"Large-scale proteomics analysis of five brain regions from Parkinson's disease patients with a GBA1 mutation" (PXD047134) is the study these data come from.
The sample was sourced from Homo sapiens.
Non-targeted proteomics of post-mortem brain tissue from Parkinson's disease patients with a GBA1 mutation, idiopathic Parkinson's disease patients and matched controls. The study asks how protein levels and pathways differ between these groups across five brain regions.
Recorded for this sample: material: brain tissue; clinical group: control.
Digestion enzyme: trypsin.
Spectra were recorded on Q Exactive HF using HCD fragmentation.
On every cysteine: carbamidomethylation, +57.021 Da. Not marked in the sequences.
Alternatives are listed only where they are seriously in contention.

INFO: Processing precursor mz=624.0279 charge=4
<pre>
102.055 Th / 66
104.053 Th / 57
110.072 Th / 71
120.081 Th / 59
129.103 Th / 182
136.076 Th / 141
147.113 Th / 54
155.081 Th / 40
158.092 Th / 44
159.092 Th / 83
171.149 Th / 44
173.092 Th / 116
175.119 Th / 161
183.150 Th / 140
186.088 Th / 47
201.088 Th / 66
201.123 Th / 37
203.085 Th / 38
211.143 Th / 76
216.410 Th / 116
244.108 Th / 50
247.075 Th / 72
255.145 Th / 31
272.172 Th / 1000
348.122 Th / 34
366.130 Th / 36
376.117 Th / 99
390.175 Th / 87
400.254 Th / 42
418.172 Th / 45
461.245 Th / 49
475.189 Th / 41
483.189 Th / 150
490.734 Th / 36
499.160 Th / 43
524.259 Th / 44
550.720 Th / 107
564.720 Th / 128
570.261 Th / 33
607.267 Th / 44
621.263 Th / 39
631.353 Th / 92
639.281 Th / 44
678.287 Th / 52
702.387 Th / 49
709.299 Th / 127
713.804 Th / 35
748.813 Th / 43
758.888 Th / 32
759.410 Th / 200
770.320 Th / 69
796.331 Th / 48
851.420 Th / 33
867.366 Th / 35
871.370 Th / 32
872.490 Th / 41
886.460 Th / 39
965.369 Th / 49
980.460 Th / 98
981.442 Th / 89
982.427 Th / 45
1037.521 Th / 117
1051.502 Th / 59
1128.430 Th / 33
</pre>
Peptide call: AENSHSHSDYINASPIMDHDPR
Probability: 99%
Error: +2.0 ppm
Share of listed intensity explained: 59%
Backbone bonds with an ion: 12 of 21
Protein match: Receptor-type tyrosine-protein phosphatase N2 (PTPRN2, Q92932)
Residues the ladder does not order: A1-E2, N3-D9, P15-I16, H19-D20
Labelled peaks:
  102.055 immonium E
  104.053 immonium M
  110.072 immonium H
  136.076 immonium Y
  158.092 y1-17
  173.092 a2
  175.119 y1
  183.150 internal-PI-28
  186.088 internal-NA
  201.088 b2
  211.143 internal-PI
  247.075 internal-MD
  255.145 y2-17
  272.172 y2
  348.122 internal-SDY-18
  366.130 internal-SDY
  483.189 b9^2
  490.734 y8^2
  499.160 internal-MDHD
  524.259 y4
  564.720 b10^2
  621.263 b11^2
  639.281 y5
  678.287 b12^2
  709.299 internal-PIMDHD
  713.804 b13^2
  748.813 b14-17^2
  770.320 y6
  965.369 b9
  980.460 y8
  1128.430 b10